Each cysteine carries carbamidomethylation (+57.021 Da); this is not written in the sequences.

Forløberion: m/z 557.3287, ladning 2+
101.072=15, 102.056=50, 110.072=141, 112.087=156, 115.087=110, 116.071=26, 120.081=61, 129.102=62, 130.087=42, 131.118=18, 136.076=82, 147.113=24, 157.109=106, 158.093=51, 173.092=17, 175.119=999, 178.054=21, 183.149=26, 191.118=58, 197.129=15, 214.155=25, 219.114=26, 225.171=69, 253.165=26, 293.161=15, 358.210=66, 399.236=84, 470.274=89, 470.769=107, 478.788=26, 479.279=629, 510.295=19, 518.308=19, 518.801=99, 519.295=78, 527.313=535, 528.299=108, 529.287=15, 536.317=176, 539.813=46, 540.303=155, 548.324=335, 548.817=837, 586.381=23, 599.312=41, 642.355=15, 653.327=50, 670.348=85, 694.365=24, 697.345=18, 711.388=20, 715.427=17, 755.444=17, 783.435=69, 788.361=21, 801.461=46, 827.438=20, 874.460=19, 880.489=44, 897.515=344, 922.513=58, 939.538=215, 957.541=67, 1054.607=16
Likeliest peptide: RLEEAALRR
Confidence: 0.99
Other candidates: none found
Chemical formula: C46H84N18O14 | Share of listed intensity explained: 61% | Source protein: PAT complex subunit CCDC47 (CCDC47, Q96A33) | Position in protein: 455-463 | Organism: Homo sapiens | Measured neutral mass: 1112.643 Da | Stretches of unproven order: L2-E3
Marked peaks: 175.119 is y1, 548.817 is precursor-NH3²⁺, 479.279 is y8²⁺, 548.324 is precursor-H2O²⁺, 939.538 is b8, 112.087 is Imm-R-NH3, 470.769 is y8-NH3²⁺, 157.109 is y1-H2O, 470.274 is b8²⁺, 670.348 is b6, 399.236 is b3, 783.435 is b7, 957.541 is y8, 358.210 is y6²⁺, 922.513 is b8-NH3, 158.093 is y1-NH3, 653.327 is b6-NH3, 102.056 is Imm-E, 599.312 is b5, 253.165 is b2-NH3, 586.381 is y5, 827.438 is y7-NH3, 755.444 is a7, 715.427 is y6, 642.355 is a6

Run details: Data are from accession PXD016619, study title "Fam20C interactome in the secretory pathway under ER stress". Sample from Homo sapiens. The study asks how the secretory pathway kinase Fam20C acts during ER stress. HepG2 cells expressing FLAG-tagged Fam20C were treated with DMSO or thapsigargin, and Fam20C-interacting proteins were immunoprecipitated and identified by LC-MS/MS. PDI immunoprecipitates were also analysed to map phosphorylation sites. The sample: strain: HepG2; material: cells; genotype: FLAG-tagged Fam20C overexpression; extract: anti-FLAG immunoprecipitation, in-gel digest. Proteolysis was carried out with trypsin. These are HCD spectra acquired on Q Exactive.